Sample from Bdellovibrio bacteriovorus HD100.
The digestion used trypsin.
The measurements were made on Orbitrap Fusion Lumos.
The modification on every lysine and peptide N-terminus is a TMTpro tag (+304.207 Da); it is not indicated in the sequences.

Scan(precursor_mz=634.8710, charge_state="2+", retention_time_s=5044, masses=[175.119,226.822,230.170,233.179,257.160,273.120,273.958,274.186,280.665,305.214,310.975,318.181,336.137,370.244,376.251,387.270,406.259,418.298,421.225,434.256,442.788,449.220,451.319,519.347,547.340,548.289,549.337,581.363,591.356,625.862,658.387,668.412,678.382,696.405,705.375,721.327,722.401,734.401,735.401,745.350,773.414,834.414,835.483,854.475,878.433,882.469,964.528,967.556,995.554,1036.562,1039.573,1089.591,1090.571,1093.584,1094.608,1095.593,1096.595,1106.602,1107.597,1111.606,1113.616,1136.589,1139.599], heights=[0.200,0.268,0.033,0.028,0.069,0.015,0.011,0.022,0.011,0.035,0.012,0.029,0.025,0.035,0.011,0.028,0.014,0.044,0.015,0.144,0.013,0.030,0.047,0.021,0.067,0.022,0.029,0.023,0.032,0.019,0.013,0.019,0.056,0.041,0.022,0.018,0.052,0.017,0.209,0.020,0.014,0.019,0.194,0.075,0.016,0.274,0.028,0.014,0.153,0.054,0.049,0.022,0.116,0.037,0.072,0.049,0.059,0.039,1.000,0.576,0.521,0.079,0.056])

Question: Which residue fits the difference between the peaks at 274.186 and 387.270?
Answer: Gap 113.084: leucine or isoleucine (L/I), residue mass 113.084.

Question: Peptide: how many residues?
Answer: 8 residues long.

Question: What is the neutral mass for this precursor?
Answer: The m/z less the proton mass (1.00728), all multiplied by 2, is 1267.727 Da.

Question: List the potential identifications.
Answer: EIMGFLVR (confidence 99%)

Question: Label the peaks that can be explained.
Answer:
y(1) +R: 175.119
y(2) +V: 274.186
y(3) +L: 387.270
y(5) +GF: 591.356
y(6) +M: 722.401
y(7) +I: 835.483
b(1) +E: 434.256
b(2) +I: 547.340
b(3) +M: 678.382
b(4) +G: 735.401
b(5) +F: 882.469
b(6) +L: 995.554
y(2)-NH3: 257.160
y(3)-NH3: 370.244
y(6)-NH3: 705.375
a(1): 406.259
a(2): 519.347
a(5): 854.475
a(6): 967.556
parent-H2O++: 625.862
internal-GFL: 318.181
internal-MGF: 336.137
internal-IMGF: 449.220
cleaved tag: 305.214

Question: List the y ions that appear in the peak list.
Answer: y1, y2, y3, y5, y6 and y7.

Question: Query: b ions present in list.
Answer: b1, b2, b3, b4, b5 and b6.

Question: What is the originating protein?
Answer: TIGR03545 family protein (Bd2946, Q6MJ40), residues 427 to 434.